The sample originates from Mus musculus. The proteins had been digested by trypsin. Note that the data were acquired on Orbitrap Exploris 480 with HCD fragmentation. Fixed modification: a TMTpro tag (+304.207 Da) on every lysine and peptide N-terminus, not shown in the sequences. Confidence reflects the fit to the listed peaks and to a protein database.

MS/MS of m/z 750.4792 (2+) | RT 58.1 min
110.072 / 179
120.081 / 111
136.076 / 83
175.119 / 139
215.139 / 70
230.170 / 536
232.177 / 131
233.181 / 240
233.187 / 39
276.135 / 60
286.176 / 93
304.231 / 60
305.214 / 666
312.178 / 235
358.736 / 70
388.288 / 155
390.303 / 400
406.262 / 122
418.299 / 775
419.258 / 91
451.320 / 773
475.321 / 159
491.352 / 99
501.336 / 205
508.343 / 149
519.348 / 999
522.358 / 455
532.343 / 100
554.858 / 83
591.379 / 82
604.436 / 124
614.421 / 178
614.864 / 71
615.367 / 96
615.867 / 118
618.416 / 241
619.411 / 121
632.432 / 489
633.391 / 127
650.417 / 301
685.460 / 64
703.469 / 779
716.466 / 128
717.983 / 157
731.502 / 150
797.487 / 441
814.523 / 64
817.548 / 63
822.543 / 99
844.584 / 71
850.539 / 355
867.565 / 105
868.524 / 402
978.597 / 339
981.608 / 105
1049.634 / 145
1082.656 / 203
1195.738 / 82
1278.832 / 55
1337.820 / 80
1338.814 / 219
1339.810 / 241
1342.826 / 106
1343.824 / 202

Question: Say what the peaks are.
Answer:
  451.32 y1
  522.36 y2
  650.42 y3
  797.49 y4
  868.52 y5
  981.61 y6
  1082.66 y7
  418.30 b1
  519.35 b2
  632.43 b3
  703.47 b4
  850.54 b5
  978.60 b6
  1049.63 b7
  633.39 y3-NH3
  501.34 b2-H2O
  614.42 b3-H2O
  685.46 b4-H2O
  390.30 a1
  491.35 a2
  604.44 a3
  822.54 a5
  215.14 int TI
  276.14 int FQ
  286.18 int TIA
  120.08 imm(F)
  305.21 tag ion

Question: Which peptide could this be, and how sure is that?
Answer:
- LTIAFQAK (99%)

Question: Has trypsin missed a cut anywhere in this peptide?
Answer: No missed cleavages.